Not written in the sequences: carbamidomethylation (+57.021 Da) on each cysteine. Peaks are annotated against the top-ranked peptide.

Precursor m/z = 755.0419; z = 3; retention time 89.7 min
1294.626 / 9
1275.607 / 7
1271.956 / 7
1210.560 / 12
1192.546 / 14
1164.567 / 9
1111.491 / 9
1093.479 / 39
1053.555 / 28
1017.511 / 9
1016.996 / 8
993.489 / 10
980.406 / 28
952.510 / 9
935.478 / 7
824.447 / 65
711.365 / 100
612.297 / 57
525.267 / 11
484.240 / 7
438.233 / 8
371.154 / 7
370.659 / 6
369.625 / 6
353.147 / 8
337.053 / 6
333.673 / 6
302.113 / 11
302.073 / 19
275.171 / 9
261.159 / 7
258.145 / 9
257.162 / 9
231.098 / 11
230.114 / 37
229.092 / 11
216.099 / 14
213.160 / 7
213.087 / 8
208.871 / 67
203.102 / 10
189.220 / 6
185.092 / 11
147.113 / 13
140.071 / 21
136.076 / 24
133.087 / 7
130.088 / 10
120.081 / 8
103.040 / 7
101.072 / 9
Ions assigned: y1 at 147.11; y2 at 275.17; y3 at 438.23; y4 at 525.27; y5 at 612.30; y6 at 711.37; y7 at 824.45; y8 at 952.51; y9 at 1053.56; y18^2 at 1017.00; b2 at 231.10; b10 at 1111.49; b11 at 1210.56; y1-17 at 130.09; y2-18 at 257.16; y2-17 at 258.15; y8-17 at 935.48; b2-18 at 213.09; b4-18 at 371.15; b5-18 at 484.24; b9-18 at 980.41; b10-18 at 1093.48; b11-18 at 1192.55; a2 at 203.10; internal-LV at 213.16; internal-TQ at 230.11; immonium Q at 101.07; immonium Y at 136.08
ID: ETTGLDDHELVTQIVSSYQK - 99%
Precursor error: +1.0 ppm
Share of listed intensity explained: 67%
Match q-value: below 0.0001

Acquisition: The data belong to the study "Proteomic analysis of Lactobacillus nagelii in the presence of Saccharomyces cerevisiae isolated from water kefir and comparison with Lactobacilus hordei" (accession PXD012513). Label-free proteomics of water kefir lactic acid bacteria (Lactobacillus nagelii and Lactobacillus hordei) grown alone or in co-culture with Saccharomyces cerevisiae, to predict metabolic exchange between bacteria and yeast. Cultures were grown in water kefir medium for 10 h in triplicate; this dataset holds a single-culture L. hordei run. Cultures TCA-precipitated, acetone washed, urea lysis with glass-bead disruption, DTT reduction, chloroacetamide alkylation, trypsin digestion, C18 desalting; nanoLC C18 120 min gradient on Q Exactive HF, data-dependent HCD, label-free. Digestion: trypsin. Mass spectrometer Q Exactive HF, fragmentation HCD.